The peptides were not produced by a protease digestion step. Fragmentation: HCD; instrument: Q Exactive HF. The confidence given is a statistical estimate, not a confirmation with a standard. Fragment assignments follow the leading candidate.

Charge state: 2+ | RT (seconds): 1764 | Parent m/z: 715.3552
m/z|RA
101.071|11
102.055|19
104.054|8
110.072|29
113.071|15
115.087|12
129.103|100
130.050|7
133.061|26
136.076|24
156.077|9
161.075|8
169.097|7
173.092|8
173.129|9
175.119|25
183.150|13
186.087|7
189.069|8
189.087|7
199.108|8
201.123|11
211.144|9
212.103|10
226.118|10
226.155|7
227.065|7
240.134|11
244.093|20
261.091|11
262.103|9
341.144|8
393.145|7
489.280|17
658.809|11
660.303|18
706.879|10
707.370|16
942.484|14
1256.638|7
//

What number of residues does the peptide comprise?
13 residues long.

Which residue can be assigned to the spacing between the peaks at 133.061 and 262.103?
Here the gap is 129.042, a match for glutamate (E) with its residue mass of 129.043.

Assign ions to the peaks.
ion	m/z
y1	133.06
y2	262.10
y3	393.15
y6	660.30
y12(2+)	658.81
b2	211.14
y2-H2O	244.09
a2	183.15
PNE internal	341.14
E immonium	102.06
M immonium	104.05

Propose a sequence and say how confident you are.
IPNESKTPGLMEN
How sure: confident

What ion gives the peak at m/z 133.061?
The ion at m/z 133.061 is y1, corresponding to the last residue (N), charge 1+.

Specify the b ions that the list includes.
b2.

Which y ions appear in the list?
y1, y2, y3, y6 and y12.